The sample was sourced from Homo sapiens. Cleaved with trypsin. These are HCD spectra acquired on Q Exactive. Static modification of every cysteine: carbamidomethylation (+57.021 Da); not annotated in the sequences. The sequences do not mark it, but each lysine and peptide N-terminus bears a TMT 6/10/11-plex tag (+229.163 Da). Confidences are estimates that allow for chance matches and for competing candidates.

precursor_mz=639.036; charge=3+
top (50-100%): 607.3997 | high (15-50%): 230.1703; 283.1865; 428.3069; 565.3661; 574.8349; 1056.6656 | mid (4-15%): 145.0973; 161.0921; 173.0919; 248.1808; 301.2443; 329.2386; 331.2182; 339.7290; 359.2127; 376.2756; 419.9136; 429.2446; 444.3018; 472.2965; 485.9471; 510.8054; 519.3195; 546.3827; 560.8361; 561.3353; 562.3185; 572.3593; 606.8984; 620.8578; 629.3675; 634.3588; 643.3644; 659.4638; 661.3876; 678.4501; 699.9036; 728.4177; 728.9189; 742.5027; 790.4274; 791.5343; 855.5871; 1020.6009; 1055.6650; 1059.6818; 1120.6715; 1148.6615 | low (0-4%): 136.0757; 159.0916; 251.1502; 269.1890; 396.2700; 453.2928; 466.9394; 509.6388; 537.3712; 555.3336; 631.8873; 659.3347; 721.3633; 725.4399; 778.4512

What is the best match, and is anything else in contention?
#1 VVHLLNDQHLGVVTAA, high

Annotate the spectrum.
y2 161.0921; tag ion 230.1703; b3++ 283.1865; a1 301.2443; b1 329.2386; b4++ 339.7290; b5++ 396.2700; b2 428.3069; b6++ 453.2928; b7++ 510.8054; a3 537.3712; b3 565.3661; b8++ 574.8349; b9-H2O++ 634.3588; b9++ 643.3644; b4 678.4501; b10++ 699.9036; b11++ 728.4177; b11++ M+1 728.9189; b5 791.5343; b7 1020.6009; a8 1120.6715; b8 1148.6615

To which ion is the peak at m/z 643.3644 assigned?
Ion: b9++. m/z: 643.3644. Corresponds to the first 9 residues (VVHLLNDQH), charge 2+.